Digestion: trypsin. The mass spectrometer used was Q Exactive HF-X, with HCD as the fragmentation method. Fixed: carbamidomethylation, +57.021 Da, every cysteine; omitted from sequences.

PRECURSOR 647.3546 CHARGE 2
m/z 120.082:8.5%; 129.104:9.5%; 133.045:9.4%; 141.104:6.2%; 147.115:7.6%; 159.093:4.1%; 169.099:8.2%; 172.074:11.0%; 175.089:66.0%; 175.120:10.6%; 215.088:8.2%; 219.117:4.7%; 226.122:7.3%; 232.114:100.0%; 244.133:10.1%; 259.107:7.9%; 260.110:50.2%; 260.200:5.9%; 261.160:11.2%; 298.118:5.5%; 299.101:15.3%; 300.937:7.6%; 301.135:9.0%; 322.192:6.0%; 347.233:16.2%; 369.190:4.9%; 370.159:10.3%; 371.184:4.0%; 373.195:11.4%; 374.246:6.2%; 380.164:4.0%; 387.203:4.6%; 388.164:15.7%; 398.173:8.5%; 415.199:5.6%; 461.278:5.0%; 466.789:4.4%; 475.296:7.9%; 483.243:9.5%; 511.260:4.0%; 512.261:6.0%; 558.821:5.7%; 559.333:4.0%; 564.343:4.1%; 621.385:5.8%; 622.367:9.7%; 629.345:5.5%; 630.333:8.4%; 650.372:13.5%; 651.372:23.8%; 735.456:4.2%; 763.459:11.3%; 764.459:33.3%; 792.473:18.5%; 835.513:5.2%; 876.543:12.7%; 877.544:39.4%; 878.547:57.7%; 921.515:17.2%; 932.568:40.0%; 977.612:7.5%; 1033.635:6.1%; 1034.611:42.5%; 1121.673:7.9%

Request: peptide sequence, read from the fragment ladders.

Precursor m/z = 647.3546, charge = 2+, neutral mass = 1292.695 Da.

The y series is read from the C-terminus and starts from water plus a proton (19.018):
y1 147.115: +128.097 = K
y2 261.160: +114.045 = N
y3 374.246: +113.086 = L/I
y4 475.296: +101.050 = T
y5 622.367: +147.071 = F
y6 735.456: +113.089 = L/I
y7 792.473: +57.017 = G
y8 921.515: +129.042 = E
y9 1034.611: +113.096 = L/I
Delta mass, final y ion to intact peptide (MH+): 259.09 = a gap (could be C(+57.02) + V, or M + Q, in either order)

b fragments, read from the N-terminus, starting with one proton (1.007):
b2 260.110: +259.103 = a gap (could be C(+57.02) + V, or M + Q, in either order)
b3 373.195: +113.085 = L/I

Reading, N- to C-terminus: [259.103]LEGLFTLNK (unresolved stretches are given as masses). L is written for L/I.

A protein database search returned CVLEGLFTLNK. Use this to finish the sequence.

C[Carbamidomethyl]V weighs 259.099, for the gap of 259.103.
Its calculated mass is 1292.680 Da, and the precursor gives 1292.695.

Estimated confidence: 99%
Assigned peaks:
m/z 120.08: F immonium
m/z 129.10: y1-H2O
m/z 133.05: a1
m/z 147.12: y1
m/z 232.11: a2
m/z 244.13: y2-NH3
m/z 260.11: b2
m/z 261.16: y2
m/z 373.20: b3
m/z 374.25: y3
m/z 475.30: y4
m/z 558.82: y10-NH3(2+)
m/z 622.37: y5
m/z 735.46: y6
m/z 792.47: y7
m/z 921.52: y8
m/z 1034.61: y9
Probable co-eluting peptide: GNSGVILSQIFR (2+, m/z 645.87): b2 172.07, y1 175.12, b3 259.11, y2 322.19, b5 415.20, y5 650.37, y6 763.46, y7 876.54